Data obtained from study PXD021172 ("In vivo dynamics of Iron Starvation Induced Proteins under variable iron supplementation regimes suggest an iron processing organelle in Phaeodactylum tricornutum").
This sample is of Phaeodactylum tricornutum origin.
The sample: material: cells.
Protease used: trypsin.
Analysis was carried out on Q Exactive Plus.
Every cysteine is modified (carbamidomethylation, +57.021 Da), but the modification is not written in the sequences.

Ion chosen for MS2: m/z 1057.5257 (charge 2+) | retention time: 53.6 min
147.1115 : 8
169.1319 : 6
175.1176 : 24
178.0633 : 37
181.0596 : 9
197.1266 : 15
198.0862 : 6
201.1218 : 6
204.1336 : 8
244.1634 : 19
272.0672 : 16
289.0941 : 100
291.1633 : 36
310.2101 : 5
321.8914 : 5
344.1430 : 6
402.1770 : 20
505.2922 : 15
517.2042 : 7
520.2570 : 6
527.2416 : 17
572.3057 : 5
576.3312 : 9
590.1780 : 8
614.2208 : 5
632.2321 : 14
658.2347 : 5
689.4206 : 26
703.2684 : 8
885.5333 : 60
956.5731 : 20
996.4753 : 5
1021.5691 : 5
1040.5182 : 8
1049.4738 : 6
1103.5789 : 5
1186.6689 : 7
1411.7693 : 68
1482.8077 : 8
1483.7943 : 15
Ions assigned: 147.1115 [y1 +K]; 204.1336 [y2 +G]; 291.1633 [y3 +S]; 505.2922 [y5 +TI]; 576.3312 [y6 +A]; 689.4206 [y7 +L]; 885.5333 [y9 +PV]; 956.5731 [y10 +A]; 1411.7693 [y14]; 1482.8077 [y15 +A]; 289.0941 [b2 +CQ]; 402.1770 [b3 +I]; 517.2042 [b4 +D]; 632.2321 [b5 +D]; 703.2684 [b6 +A]; 272.0672 [b2-NH3]; 614.2208 [b5-H2O]; 169.1319 [PV-CO internal]; 197.1266 [PV internal]; 201.1218 [IS internal]; 310.2101 [PVL internal]; 344.1430 [IDD internal]; 527.2416 [PETQA internal]
Assignment: CQIDDAPETQAPVLATISGK [99%]
Molecular formula: C89H148N24O33S; Monoisotopic mass: 2113.0361 Da; Backbone bonds with an ion: 13 of 19; Organism: Phaeodactylum tricornutum; Measured neutral mass: 2113.037 Da; Order not fixed by the main ion series: C1-Q2, P7-Q10, P12-V13, T16-I17